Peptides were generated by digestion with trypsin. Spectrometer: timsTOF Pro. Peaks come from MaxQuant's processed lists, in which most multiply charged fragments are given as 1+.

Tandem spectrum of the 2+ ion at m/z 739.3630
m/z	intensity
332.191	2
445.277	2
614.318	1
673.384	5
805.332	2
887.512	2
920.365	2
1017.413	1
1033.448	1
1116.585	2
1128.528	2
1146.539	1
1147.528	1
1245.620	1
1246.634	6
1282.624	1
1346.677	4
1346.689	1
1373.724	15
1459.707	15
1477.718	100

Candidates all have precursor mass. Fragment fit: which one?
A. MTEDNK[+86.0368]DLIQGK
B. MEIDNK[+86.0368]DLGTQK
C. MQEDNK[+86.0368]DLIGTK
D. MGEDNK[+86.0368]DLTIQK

(A)

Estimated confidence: highly likely, 90%
Peak annotations: 332.191 (y3); 445.277 (y4); 614.318 (y10-H2O^2+); 673.384 (y6); 805.332 (b6); 887.512 (y7); 920.365 (b7); 1033.448 (b8); 1116.585 (y9); 1128.528 (b9-H2O); 1146.539 (b9); 1245.620 (y10); 1346.677 (y11); 1477.718 (precursor)